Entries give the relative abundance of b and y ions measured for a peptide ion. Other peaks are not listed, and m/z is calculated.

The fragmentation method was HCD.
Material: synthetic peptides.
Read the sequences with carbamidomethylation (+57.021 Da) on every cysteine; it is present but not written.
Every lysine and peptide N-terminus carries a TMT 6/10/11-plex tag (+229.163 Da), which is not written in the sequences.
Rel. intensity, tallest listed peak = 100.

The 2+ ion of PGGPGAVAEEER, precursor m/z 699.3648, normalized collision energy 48
175.119 = 100% "y1"
304.162 = 68% "y2"
666.377 = 54% "b6"
595.340 = 37% "b5"
441.266 = 31% "b3"
384.244 = 24% "b2"
433.204 = 20% "y3"
765.446 = 16% "b7"
633.284 = 7% "y5"
836.483 = 6% "b8"
732.352 = 4% "y6"
957.464 = 4% "y9"
1071.506 = 4% "y11"
803.389 = 3% "y7"
965.525 = 3% "b9"
1014.485 = 3% "y10"
327.223 = 2% "b1"
479.235 = 2% "y9^2+"
538.319 = 2% "b4"
860.411 = 2% "y8"

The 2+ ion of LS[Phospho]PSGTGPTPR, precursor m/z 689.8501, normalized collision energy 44
175.119 = 100% "y1"
343.254 = 72% "b1"
869.448 = 60% "y9"
272.172 = 50% "y2"
527.294 = 20% "y5"
628.341 = 10% "y6"
685.363 = 10% "y7"
470.272 = 8% "y4"

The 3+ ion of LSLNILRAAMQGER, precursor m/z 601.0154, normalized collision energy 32
813.964 = 100% "b13^2+"
175.119 = 67% "y1"
657.413 = 67% "b4"
520.345 = 33% "b7^2+"
770.497 = 33% "b5"

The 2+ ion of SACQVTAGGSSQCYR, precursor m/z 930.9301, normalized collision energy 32
1086.463 = 100% "y10"
775.397 = 79% "b5"
676.329 = 75% "b4"
914.378 = 58% "y8"
876.445 = 57% "b6"
985.416 = 47% "y9"
1185.532 = 47% "y11"
947.482 = 45% "b7"
317.202 = 42% "b1"
388.239 = 42% "b2"
1473.621 = 42% "y13"
548.270 = 38% "b3"
1544.658 = 34% "y14"
175.119 = 32% "y1"
1313.590 = 25% "y12"
1004.503 = 17% "b8"
1061.525 = 17% "b9"
1148.557 = 15% "b10"
857.357 = 13% "y7"
1363.647 = 13% "b12"
713.304 = 11% "y5"
1686.741 = 11% "b14"
338.182 = 9% "y2"
498.213 = 9% "y3"
626.271 = 8% "y4"
800.336 = 8% "y6"
1235.589 = 8% "b11"

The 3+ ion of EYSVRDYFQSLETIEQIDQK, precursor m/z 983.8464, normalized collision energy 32
504.334 = 100% "y2"
619.361 = 64% "y3"
924.454 = 62% "b13^2+"
873.930 = 59% "b12^2+"
1045.518 = 49% "b15^2+"
1109.547 = 44% "b16^2+"
989.547 = 43% "y6"
376.276 = 40% "y1"
732.445 = 39% "y4"
860.504 = 38% "y5"
490.256 = 35% "b6^2+"
1223.602 = 32% "b18^2+"
809.409 = 22% "b11^2+"
709.351 = 19% "b9^2+"
752.867 = 18% "b10^2+"
980.996 = 17% "b14^2+"
1166.089 = 16% "b17^2+"
359.213 = 15% "b1"
1102.631 = 14% "y7"
1203.678 = 10% "y8"
979.505 = 9% "b6"
1332.721 = 7% "y9"
1287.632 = 6% "b19^2+"
1296.163 = 6% "y19^2+"
609.308 = 5% "b3"
645.322 = 5% "b8^2+"

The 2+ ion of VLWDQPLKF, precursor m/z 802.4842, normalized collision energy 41
329.239 = 100% "b1"
743.429 = 97% "b4"
733.481 = 78% "y4"
442.323 = 67% "b2"
871.488 = 46% "b5"
523.344 = 34% "y2"
861.540 = 19% "y5"
976.567 = 16% "y6"
628.402 = 15% "b3"
968.540 = 12% "b6"
1081.624 = 11% "b7"
1162.646 = 10% "y7"
1275.730 = 10% "y8"
636.428 = 8% "y3"

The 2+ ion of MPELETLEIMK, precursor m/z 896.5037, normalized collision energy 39
361.211 = 100% "b1"
376.276 = 61% "y1"
507.316 = 49% "y2"
620.400 = 33% "y3"
749.443 = 29% "y4"
587.306 = 27% "b3"
1431.797 = 24% "y10"
963.575 = 19% "y6"
829.433 = 18% "b5"
1172.607 = 17% "b8"
700.390 = 15% "b4"
862.527 = 15% "y5"
930.480 = 13% "b6"
1092.617 = 10% "y7"
1205.701 = 7% "y8"
1043.564 = 6% "b7"
1285.691 = 5% "b9"
458.263 = 3% "b2"
1334.744 = 3% "y9"
716.402 = 2% "y10^2+"
1416.732 = 2% "b10"

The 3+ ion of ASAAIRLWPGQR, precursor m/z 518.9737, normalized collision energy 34
457.252 = 100% "y4"
549.835 = 100% "b8^2+"
175.119 = 75% "y1"
530.314 = 75% "b4"
400.253 = 50% "b6^2+"
626.872 = 50% "b10^2+"
690.901 = 50% "b11^2+"
756.415 = 25% "y6"

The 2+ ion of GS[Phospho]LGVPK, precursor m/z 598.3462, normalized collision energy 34
473.328 = 100% "y2"
723.364 = 14% "b5"
287.192 = 13% "b1"
629.418 = 13% "y4"
454.190 = 10% "b2"
742.502 = 10% "y5"
376.276 = 6% "y1"
572.397 = 6% "y3"
624.296 = 6% "b4"
567.274 = 1% "b3"

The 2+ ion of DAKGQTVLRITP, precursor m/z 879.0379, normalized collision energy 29
706.943 = 100% "y11^2+"
830.514 = 75% "b4"
821.506 = 50% "b11^2+"
714.440 = 29% "b9^2+"
799.504 = 18% "y7"
345.197 = 14% "b1"
770.982 = 12% "b10^2+"
636.390 = 6% "b8^2+"
984.584 = 5% "y9"
1412.879 = 5% "y11"
773.492 = 4% "b3"
486.303 = 3% "y4"
579.848 = 3% "b7^2+"
116.071 = 2% "y1"
217.118 = 2% "y2"
416.234 = 2% "b2"
599.388 = 2% "y5"
671.424 = 2% "y10^2+"
698.456 = 2% "y6"
1271.772 = 2% "b8"
1341.842 = 2% "y10"
1158.688 = 1% "b7"